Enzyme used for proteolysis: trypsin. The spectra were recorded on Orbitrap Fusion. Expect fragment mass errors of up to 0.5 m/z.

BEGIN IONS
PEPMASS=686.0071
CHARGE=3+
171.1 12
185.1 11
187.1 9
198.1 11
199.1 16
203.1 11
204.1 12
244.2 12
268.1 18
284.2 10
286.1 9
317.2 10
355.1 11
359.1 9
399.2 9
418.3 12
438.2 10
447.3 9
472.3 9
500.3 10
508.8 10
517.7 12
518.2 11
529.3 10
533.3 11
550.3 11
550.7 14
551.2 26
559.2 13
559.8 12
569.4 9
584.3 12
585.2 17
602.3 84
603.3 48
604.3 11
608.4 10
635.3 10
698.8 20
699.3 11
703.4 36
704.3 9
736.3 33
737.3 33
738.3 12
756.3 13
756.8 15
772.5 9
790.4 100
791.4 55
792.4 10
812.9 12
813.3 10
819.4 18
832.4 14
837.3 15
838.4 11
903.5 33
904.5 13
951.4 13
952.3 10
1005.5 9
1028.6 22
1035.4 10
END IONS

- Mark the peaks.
  171.1 [a2]; 199.1 [b2]; 204.1 [y2]; 317.2 [y3]; 418.3 [y4]; 447.3 [b4]; 517.7 [b10-18^2]; 602.3 [y6]; 703.4 [y7]; 704.3 [y7 iso1]; 736.3 [b7]; 772.5 [y8-18]; 790.4 [y8]; 791.4 [y8 iso1]; 819.4 [b8-18]; 837.3 [b8]; 903.5 [y9]; 904.5 [y9 iso1]; 951.4 [b9]; 952.3 [b9 iso1]

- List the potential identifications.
  - TPTFSSDTNTTISTPSTLGK: 99%